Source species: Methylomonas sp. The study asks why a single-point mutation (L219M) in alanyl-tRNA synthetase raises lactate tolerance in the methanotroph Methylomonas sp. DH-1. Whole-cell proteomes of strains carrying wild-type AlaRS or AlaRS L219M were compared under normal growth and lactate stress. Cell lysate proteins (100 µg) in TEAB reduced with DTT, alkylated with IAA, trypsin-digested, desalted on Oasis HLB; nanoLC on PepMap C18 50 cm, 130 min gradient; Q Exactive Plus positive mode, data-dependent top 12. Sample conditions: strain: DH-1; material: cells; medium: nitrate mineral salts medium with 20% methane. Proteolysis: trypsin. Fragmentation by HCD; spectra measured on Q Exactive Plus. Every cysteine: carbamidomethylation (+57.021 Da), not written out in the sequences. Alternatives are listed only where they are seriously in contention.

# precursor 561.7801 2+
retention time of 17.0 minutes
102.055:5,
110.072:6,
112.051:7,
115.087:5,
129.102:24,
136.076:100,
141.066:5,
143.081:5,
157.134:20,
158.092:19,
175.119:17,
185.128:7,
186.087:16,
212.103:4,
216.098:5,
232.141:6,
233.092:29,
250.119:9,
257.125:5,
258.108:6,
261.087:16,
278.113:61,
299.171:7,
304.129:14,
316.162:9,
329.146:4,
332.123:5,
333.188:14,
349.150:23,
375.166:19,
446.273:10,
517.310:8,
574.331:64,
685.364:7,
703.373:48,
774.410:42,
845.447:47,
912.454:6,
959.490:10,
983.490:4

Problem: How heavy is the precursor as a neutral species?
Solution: Mass (neutral) 1121.546 Da, computed as (m/z − 1.00728) × 2.

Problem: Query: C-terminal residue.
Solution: It is arginine (R).

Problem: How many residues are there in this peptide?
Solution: Its length is 11 residues.

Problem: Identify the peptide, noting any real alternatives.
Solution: YNAAEGAITGR 99%

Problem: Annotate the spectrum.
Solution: {"E immonium": 102.055, "internal-AA-CO": 115.087, "Y immonium": 136.076, "internal-AA": 143.081, "internal-AI-CO": 157.134, "y1-NH3": 158.092, "y1": 175.119, "internal-AI": 185.128, "internal-NA": 186.087, "y2": 232.141, "a2": 250.119, "internal-NAA": 257.125, "internal-AEG": 258.108, "b2-NH3": 261.087, "b2": 278.113, "y3-NH3": 316.162, "internal-AAEG": 329.146, "b3-NH3": 332.123, "y3": 333.188, "b3": 349.150, "y4": 446.273, "y5": 517.310, "y6": 574.331, "y7-H2O": 685.364, "y7": 703.373, "y8": 774.410, "y9": 845.447, "y10": 959.490}

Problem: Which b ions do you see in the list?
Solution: b2 and b3.